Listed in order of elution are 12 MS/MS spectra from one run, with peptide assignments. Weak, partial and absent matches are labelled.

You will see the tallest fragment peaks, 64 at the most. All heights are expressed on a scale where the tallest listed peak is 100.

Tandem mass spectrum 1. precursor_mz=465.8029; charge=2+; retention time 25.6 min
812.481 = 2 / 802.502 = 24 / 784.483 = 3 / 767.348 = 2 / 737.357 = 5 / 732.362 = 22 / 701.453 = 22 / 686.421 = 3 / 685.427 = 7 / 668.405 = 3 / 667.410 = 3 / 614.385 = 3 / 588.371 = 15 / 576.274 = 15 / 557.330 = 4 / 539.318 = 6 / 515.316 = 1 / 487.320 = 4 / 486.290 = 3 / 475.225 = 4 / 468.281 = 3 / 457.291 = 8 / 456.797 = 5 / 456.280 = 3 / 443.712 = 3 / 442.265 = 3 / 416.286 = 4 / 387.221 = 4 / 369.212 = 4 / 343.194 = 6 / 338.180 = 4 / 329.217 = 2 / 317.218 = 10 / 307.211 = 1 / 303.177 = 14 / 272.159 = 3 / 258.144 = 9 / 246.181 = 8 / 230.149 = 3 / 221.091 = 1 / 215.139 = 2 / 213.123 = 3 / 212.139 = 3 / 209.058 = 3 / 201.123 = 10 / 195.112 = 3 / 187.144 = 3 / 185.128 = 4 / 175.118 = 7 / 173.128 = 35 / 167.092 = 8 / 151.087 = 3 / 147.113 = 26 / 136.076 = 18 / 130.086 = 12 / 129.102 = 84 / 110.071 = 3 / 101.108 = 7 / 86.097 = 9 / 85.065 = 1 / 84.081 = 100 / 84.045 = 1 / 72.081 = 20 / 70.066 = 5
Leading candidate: KTITAVAVK (confidence 0.99)
What each peak is:
812.481 = 2 "unassigned" / 802.502 = 24 "y8" / 784.483 = 3 "b8" / 767.348 = 2 "unassigned" / 737.357 = 5 "unassigned" / 732.362 = 22 "unassigned" / 701.453 = 22 "y7" / 686.421 = 3 "unassigned" / 685.427 = 7 "b7" / 668.405 = 3 "unassigned" / 667.410 = 3 "b7-H2O" / 614.385 = 3 "b6" / 588.371 = 15 "y6" / 576.274 = 15 "unassigned" / 557.330 = 4 "unassigned" / 539.318 = 6 "unassigned" / 515.316 = 1 "b5" / 487.320 = 4 "y5" / 486.290 = 3 "unassigned" / 475.225 = 4 "unassigned" / 468.281 = 3 "unassigned" / 457.291 = 8 "p-NH3++" / 456.797 = 5 "p-H2O++" / 456.280 = 3 "unassigned" / 443.712 = 3 "unassigned" / 442.265 = 3 "unassigned" / 416.286 = 4 "y4" / 387.221 = 4 "int(TITA)" / 369.212 = 4 "unassigned" / 343.194 = 6 "int(TAVA)" / 338.180 = 4 "unassigned" / 329.217 = 2 "unassigned" / 317.218 = 10 "y3" / 307.211 = 1 "unassigned" / 303.177 = 14 "unassigned" / 272.159 = 3 "int(TAV)" / 258.144 = 9 "unassigned" / 246.181 = 8 "y2" / 230.149 = 3 "b2" / 221.091 = 1 "unassigned" / 215.139 = 2 "unassigned" / 213.123 = 3 "b2-NH3" / 212.139 = 3 "b2-H2O" / 209.058 = 3 "unassigned" / 201.123 = 10 "unassigned" / 195.112 = 3 "unassigned" / 187.144 = 3 "unassigned" / 185.128 = 4 "unassigned" / 175.118 = 7 "unassigned" / 173.128 = 35 "unassigned" / 167.092 = 8 "unassigned" / 151.087 = 3 "unassigned" / 147.113 = 26 "y1" / 136.076 = 18 "unassigned" / 130.086 = 12 "y1-NH3" / 129.102 = 84 "y1-H2O" / 110.071 = 3 "unassigned" / 101.108 = 7 "a1" / 86.097 = 9 "imm. L/I" / 85.065 = 1 "unassigned" / 84.081 = 100 "imm. K-NH3" / 84.045 = 1 "unassigned" / 72.081 = 20 "imm. V" / 70.066 = 5 "unassigned"
Likely interfering peptide: SLGVTGDQR, 2+, precursor 466.74. Ions: 175.118 [y1], 201.123 [b2], 258.144 [b3], 303.177 [y2], 475.225 [y4], 576.274 [y5], 732.362 [y7]

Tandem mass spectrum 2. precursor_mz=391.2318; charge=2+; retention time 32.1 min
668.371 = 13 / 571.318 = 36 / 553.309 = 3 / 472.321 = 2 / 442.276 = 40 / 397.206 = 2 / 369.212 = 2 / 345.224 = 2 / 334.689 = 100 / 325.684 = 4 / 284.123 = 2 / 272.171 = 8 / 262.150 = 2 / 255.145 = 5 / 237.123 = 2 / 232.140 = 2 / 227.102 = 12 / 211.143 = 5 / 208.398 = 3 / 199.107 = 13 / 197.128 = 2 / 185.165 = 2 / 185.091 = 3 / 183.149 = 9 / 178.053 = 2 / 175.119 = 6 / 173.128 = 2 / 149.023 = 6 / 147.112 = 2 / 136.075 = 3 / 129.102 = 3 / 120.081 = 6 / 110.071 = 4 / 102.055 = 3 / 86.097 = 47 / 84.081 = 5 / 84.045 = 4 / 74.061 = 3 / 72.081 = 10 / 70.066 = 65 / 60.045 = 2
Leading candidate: LPEGIPR (confidence 0.99)
What each peak is:
668.371 = 13 "y6" / 571.318 = 36 "y5" / 553.309 = 3 "y5-H2O" / 472.321 = 2 "unassigned" / 442.276 = 40 "y4" / 397.206 = 2 "b4" / 369.212 = 2 "a4" / 345.224 = 2 "unassigned" / 334.689 = 100 "y6++" / 325.684 = 4 "y6-H2O++" / 284.123 = 2 "int(PEG)" / 272.171 = 8 "y2" / 262.150 = 2 "unassigned" / 255.145 = 5 "y2-NH3" / 237.123 = 2 "unassigned" / 232.140 = 2 "unassigned" / 227.102 = 12 "int(PE)" / 211.143 = 5 "b2" / 208.398 = 3 "unassigned" / 199.107 = 13 "int(PE-CO)" / 197.128 = 2 "unassigned" / 185.165 = 2 "unassigned" / 185.091 = 3 "unassigned" / 183.149 = 9 "a2" / 178.053 = 2 "unassigned" / 175.119 = 6 "y1" / 173.128 = 2 "unassigned" / 149.023 = 6 "unassigned" / 147.112 = 2 "unassigned" / 136.075 = 3 "unassigned" / 129.102 = 3 "unassigned" / 120.081 = 6 "unassigned" / 110.071 = 4 "unassigned" / 102.055 = 3 "imm. E" / 86.097 = 47 "imm. L/I" / 84.081 = 5 "unassigned" / 84.045 = 4 "imm. E-H2O" / 74.061 = 3 "unassigned" / 72.081 = 10 "unassigned" / 70.066 = 65 "imm. P" / 60.045 = 2 "unassigned"

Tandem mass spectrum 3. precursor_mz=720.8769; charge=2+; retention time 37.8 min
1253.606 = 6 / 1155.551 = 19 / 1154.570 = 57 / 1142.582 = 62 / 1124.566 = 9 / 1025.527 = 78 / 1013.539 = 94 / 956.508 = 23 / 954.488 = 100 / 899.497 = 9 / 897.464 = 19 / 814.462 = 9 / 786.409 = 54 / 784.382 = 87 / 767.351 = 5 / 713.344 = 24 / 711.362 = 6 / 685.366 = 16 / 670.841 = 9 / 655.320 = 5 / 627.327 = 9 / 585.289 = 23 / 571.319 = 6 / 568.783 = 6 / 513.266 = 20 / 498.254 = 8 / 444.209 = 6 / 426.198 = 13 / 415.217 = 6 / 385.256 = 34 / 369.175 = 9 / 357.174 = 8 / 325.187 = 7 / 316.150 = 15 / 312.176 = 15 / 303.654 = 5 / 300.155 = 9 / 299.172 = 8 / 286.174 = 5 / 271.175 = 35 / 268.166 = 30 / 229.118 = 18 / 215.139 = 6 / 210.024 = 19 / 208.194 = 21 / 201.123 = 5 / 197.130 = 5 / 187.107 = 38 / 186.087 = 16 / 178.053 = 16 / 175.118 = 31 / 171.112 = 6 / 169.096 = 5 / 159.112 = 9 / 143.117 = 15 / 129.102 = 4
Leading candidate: AGGLEGGITNGEPLR (confidence 0.99)
What each peak is:
1253.606 = 6 "unassigned" / 1155.551 = 19 "unassigned" / 1154.570 = 57 "unassigned" / 1142.582 = 62 "y11" / 1124.566 = 9 "y11-H2O" / 1025.527 = 78 "unassigned" / 1013.539 = 94 "y10" / 956.508 = 23 "y9" / 954.488 = 100 "unassigned" / 899.497 = 9 "y8" / 897.464 = 19 "unassigned" / 814.462 = 9 "unassigned" / 786.409 = 54 "y7" / 784.382 = 87 "unassigned" / 767.351 = 5 "unassigned" / 713.344 = 24 "unassigned" / 711.362 = 6 "unassigned" / 685.366 = 16 "y6" / 670.841 = 9 "unassigned" / 655.320 = 5 "unassigned" / 627.327 = 9 "unassigned" / 585.289 = 23 "unassigned" / 571.319 = 6 "y5" / 568.783 = 6 "unassigned" / 513.266 = 20 "unassigned" / 498.254 = 8 "unassigned" / 444.209 = 6 "unassigned" / 426.198 = 13 "unassigned" / 415.217 = 6 "unassigned" / 385.256 = 34 "y3" / 369.175 = 9 "unassigned" / 357.174 = 8 "unassigned" / 325.187 = 7 "unassigned" / 316.150 = 15 "unassigned" / 312.176 = 15 "unassigned" / 303.654 = 5 "unassigned" / 300.155 = 9 "int(GLE)" / 299.172 = 8 "b4" / 286.174 = 5 "unassigned" / 271.175 = 35 "y2-NH3" / 268.166 = 30 "unassigned" / 229.118 = 18 "unassigned" / 215.139 = 6 "unassigned" / 210.024 = 19 "unassigned" / 208.194 = 21 "unassigned" / 201.123 = 5 "unassigned" / 197.130 = 5 "unassigned" / 187.107 = 38 "unassigned" / 186.087 = 16 "b3" / 178.053 = 16 "unassigned" / 175.118 = 31 "y1" / 171.112 = 6 "unassigned" / 169.096 = 5 "unassigned" / 159.112 = 9 "unassigned" / 143.117 = 15 "unassigned" / 129.102 = 4 "unassigned"
Likely interfering peptide: VSVEAGIAQSWHR, 2+, precursor 720.37. Ions: 187.107 [b2], 286.174 [b3], 312.176 [y2], 415.217 [b4], 585.289 [y4], 713.344 [y5], 784.382 [y6], 897.464 [y7], 954.488 [y8], 1025.527 [y9], 1154.570 [y10]

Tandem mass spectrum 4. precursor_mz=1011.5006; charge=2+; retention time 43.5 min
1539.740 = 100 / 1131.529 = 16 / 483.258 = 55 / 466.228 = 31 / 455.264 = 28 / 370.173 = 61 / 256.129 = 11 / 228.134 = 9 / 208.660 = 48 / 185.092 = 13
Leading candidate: SPANLPSSGGRPTLYDYQV (confidence 0.60)
What each peak is:
1539.740 = 100 "y14" / 1131.529 = 16 "unassigned" / 483.258 = 55 "b5" / 466.228 = 31 "b5-NH3" / 455.264 = 28 "a5" / 370.173 = 61 "b4" / 256.129 = 11 "b3" / 228.134 = 9 "a3" / 208.660 = 48 "unassigned" / 185.092 = 13 "b2"

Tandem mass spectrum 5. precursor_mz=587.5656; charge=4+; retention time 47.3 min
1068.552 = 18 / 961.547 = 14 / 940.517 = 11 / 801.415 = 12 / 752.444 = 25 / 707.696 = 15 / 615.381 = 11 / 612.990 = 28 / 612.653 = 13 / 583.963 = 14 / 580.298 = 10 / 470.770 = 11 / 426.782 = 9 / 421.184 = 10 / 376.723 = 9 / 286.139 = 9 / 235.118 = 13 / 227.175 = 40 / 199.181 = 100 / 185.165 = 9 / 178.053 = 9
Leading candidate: LLLGDPHGEYALGASTHDLVLR (confidence 0.90)
What each peak is:
1068.552 = 18 "unassigned" / 961.547 = 14 "unassigned" / 940.517 = 11 "y8" / 801.415 = 12 "y15++" / 752.444 = 25 "y6" / 707.696 = 15 "y20+++" / 615.381 = 11 "y5" / 612.990 = 28 "y17+++ isotope" / 612.653 = 13 "y17+++" / 583.963 = 14 "unassigned" / 580.298 = 10 "y16+++" / 470.770 = 11 "y8++" / 426.782 = 9 "unassigned" / 421.184 = 10 "int(PHGE)" / 376.723 = 9 "y6++" / 286.139 = 9 "int(LGD)" / 235.118 = 13 "int(PH)" / 227.175 = 40 "b2" / 199.181 = 100 "a2" / 185.165 = 9 "unassigned" / 178.053 = 9 "unassigned"

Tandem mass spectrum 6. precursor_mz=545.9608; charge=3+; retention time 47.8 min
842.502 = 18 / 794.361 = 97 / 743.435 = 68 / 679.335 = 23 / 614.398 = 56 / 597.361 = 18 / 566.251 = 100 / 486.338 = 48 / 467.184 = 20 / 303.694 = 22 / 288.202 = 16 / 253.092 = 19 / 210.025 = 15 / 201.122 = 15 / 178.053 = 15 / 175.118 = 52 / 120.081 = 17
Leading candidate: HDVDVLDVEQVVIR (confidence 0.99)
What each peak is:
842.502 = 18 "y7" / 794.361 = 97 "b7" / 743.435 = 68 "y6" / 679.335 = 23 "b6" / 614.398 = 56 "y5" / 597.361 = 18 "y5-NH3" / 566.251 = 100 "b5" / 486.338 = 48 "y4" / 467.184 = 20 "b4" / 303.694 = 22 "unassigned" / 288.202 = 16 "y2" / 253.092 = 19 "b2" / 210.025 = 15 "unassigned" / 201.122 = 15 "unassigned" / 178.053 = 15 "unassigned" / 175.118 = 52 "y1" / 120.081 = 17 "unassigned"

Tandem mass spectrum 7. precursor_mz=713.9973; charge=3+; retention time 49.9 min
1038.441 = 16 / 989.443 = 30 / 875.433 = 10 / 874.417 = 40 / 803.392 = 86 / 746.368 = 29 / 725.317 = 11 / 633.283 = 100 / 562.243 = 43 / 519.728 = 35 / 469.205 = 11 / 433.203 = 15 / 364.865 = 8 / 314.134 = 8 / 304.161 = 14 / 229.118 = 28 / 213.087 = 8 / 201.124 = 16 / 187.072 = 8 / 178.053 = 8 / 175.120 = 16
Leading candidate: TPDPHDFLDLDAGLAEEER (confidence 0.99)
What each peak is:
1038.441 = 16 "b9" / 989.443 = 30 "y9" / 875.433 = 10 "unassigned" / 874.417 = 40 "y8" / 803.392 = 86 "y7" / 746.368 = 29 "y6" / 725.317 = 11 "unassigned" / 633.283 = 100 "y5" / 562.243 = 43 "y4" / 519.728 = 35 "b9++" / 469.205 = 11 "unassigned" / 433.203 = 15 "y3" / 364.865 = 8 "unassigned" / 314.134 = 8 "b3" / 304.161 = 14 "y2" / 229.118 = 28 "int(LD)" / 213.087 = 8 "int(PD)" / 201.124 = 16 "int(LD-CO)" / 187.072 = 8 "int(DA)" / 178.053 = 8 "unassigned" / 175.120 = 16 "y1"

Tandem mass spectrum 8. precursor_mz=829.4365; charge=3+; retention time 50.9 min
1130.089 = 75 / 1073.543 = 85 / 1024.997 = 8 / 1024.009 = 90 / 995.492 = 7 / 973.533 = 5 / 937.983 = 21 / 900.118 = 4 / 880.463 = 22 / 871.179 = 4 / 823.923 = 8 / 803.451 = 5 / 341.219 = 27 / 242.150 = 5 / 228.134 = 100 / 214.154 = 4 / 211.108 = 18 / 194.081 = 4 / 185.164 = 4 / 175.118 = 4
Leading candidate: VQIVGDDLFVTNPDRLEEGITR (confidence 0.90)
What each peak is:
1130.089 = 75 "y20++" / 1073.543 = 85 "y19++" / 1024.997 = 8 "unassigned" / 1024.009 = 90 "y18++" / 995.492 = 7 "y17++" / 973.533 = 5 "y8" / 937.983 = 21 "y16++" / 900.118 = 4 "unassigned" / 880.463 = 22 "y15++" / 871.179 = 4 "unassigned" / 823.923 = 8 "y14++" / 803.451 = 5 "unassigned" / 341.219 = 27 "b3" / 242.150 = 5 "int(QI)" / 228.134 = 100 "b2" / 214.154 = 4 "int(QI-CO)" / 211.108 = 18 "b2-NH3" / 194.081 = 4 "unassigned" / 185.164 = 4 "unassigned" / 175.118 = 4 "y1"

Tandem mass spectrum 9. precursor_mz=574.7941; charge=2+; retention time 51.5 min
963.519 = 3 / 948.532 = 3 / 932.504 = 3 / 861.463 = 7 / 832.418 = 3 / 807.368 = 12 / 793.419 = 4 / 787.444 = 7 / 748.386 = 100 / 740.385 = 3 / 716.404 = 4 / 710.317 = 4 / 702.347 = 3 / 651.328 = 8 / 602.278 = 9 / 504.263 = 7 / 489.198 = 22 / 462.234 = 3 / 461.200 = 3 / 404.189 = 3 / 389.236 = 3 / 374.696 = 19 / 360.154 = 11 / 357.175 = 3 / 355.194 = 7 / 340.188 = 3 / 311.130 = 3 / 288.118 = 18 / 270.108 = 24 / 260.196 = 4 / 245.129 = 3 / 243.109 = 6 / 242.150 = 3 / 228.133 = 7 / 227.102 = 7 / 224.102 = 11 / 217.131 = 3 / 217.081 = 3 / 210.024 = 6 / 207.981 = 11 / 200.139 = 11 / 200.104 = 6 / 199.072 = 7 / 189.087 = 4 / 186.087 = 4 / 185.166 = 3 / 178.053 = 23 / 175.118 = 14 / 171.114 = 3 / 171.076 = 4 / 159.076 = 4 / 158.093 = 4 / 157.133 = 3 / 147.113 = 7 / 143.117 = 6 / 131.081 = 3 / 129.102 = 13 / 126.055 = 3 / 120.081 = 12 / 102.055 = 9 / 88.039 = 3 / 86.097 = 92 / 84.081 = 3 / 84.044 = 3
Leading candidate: ESALPFDELK (confidence 0.99)
What each peak is:
963.519 = 3 "unassigned" / 948.532 = 3 "unassigned" / 932.504 = 3 "y8" / 861.463 = 7 "y7" / 832.418 = 3 "unassigned" / 807.368 = 12 "unassigned" / 793.419 = 4 "unassigned" / 787.444 = 7 "unassigned" / 748.386 = 100 "y6" / 740.385 = 3 "unassigned" / 716.404 = 4 "unassigned" / 710.317 = 4 "unassigned" / 702.347 = 3 "unassigned" / 651.328 = 8 "y5" / 602.278 = 9 "int(PFDEL)" / 504.263 = 7 "y4" / 489.198 = 22 "int(PFDE)" / 462.234 = 3 "unassigned" / 461.200 = 3 "unassigned" / 404.189 = 3 "unassigned" / 389.236 = 3 "y3" / 374.696 = 19 "y6++" / 360.154 = 11 "int(PFD)" / 357.175 = 3 "unassigned" / 355.194 = 7 "unassigned" / 340.188 = 3 "unassigned" / 311.130 = 3 "unassigned" / 288.118 = 18 "b3" / 270.108 = 24 "b3-H2O" / 260.196 = 4 "y2" / 245.129 = 3 "int(PF)" / 243.109 = 6 "unassigned" / 242.150 = 3 "unassigned" / 228.133 = 7 "unassigned" / 227.102 = 7 "unassigned" / 224.102 = 11 "unassigned" / 217.131 = 3 "int(PF-CO)" / 217.081 = 3 "b2" / 210.024 = 6 "unassigned" / 207.981 = 11 "unassigned" / 200.139 = 11 "unassigned" / 200.104 = 6 "unassigned" / 199.072 = 7 "b2-H2O" / 189.087 = 4 "a2" / 186.087 = 4 "unassigned" / 185.166 = 3 "unassigned" / 178.053 = 23 "unassigned" / 175.118 = 14 "unassigned" / 171.114 = 3 "unassigned" / 171.076 = 4 "unassigned" / 159.076 = 4 "int(SA)" / 158.093 = 4 "unassigned" / 157.133 = 3 "unassigned" / 147.113 = 7 "y1" / 143.117 = 6 "unassigned" / 131.081 = 3 "int(SA-CO)" / 129.102 = 13 "y1-H2O" / 126.055 = 3 "unassigned" / 120.081 = 12 "imm. F" / 102.055 = 9 "a1" / 88.039 = 3 "imm. D" / 86.097 = 92 "imm. L/I" / 84.081 = 3 "imm. K-NH3" / 84.044 = 3 "imm. E-H2O"

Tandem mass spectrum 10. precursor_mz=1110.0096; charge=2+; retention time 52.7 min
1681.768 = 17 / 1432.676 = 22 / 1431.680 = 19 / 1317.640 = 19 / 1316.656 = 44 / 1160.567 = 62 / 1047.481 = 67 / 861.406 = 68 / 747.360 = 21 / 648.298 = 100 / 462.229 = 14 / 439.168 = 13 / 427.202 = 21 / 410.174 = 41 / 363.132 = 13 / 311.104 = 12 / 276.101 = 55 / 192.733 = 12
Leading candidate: VYM[Oxidation]QSYDGVLWNVGEWEK (confidence 0.99)
What each peak is:
1681.768 = 17 "y14" / 1432.676 = 22 "y12 isotope" / 1431.680 = 19 "y12" / 1317.640 = 19 "unassigned" / 1316.656 = 44 "y11" / 1160.567 = 62 "y9" / 1047.481 = 67 "y8" / 861.406 = 68 "y7" / 747.360 = 21 "y6" / 648.298 = 100 "y5" / 462.229 = 14 "y3" / 439.168 = 13 "unassigned" / 427.202 = 21 "unassigned" / 410.174 = 41 "b3" / 363.132 = 13 "int(M[Oxidation]QS)" / 311.104 = 12 "int(YM[Oxidation])" / 276.101 = 55 "int(M[Oxidation]Q)" / 192.733 = 12 "unassigned"

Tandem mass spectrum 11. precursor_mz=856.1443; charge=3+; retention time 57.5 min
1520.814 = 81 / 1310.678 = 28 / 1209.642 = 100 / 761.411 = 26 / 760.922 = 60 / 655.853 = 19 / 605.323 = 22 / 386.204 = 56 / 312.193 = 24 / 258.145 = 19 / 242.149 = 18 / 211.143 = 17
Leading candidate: SGLQILLGTYPITPASDILHELSK (confidence 0.60)
What each peak is:
1520.814 = 81 "y14" / 1310.678 = 28 "y12" / 1209.642 = 100 "y11" / 761.411 = 26 "unassigned" / 760.922 = 60 "y14++" / 655.853 = 19 "y12++" / 605.323 = 22 "y11++" / 386.204 = 56 "b4" / 312.193 = 24 "int(PIT)" / 258.145 = 19 "b3" / 242.149 = 18 "int(LQ)" / 211.143 = 17 "int(PI)"

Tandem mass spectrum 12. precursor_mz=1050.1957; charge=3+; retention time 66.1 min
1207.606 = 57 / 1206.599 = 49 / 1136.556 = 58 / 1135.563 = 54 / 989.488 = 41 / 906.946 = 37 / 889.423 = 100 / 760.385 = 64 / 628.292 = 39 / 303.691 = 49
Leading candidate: AAEDAGIQGLEDLFVGATAIAFVEGEAVDAAK (confidence 0.60)
What each peak is:
1207.606 = 57 "y12 isotope" / 1206.599 = 49 "y12" / 1136.556 = 58 "unassigned" / 1135.563 = 54 "y11" / 989.488 = 41 "unassigned" / 906.946 = 37 "unassigned" / 889.423 = 100 "y9" / 760.385 = 64 "y8" / 628.292 = 39 "b7" / 303.691 = 49 "unassigned"

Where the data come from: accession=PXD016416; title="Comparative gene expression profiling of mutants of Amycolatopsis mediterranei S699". Origin (species): Amycolatopsis mediterranei S699. Proteome profiling compares wild type Amycolatopsis mediterranei S699 with the mutant DCO#34, which produces 24-desmethylrifamycin B, at 42 h and 96 h of growth to study how rifamycin and its analog are made. A strain that does not produce the analog serves as negative control. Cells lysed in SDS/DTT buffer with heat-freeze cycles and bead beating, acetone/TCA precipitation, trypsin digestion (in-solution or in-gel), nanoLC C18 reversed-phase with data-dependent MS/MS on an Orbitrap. Sample details: material: cells. Protease for the digest: trypsin. MS/MS acquired on Q Exactive.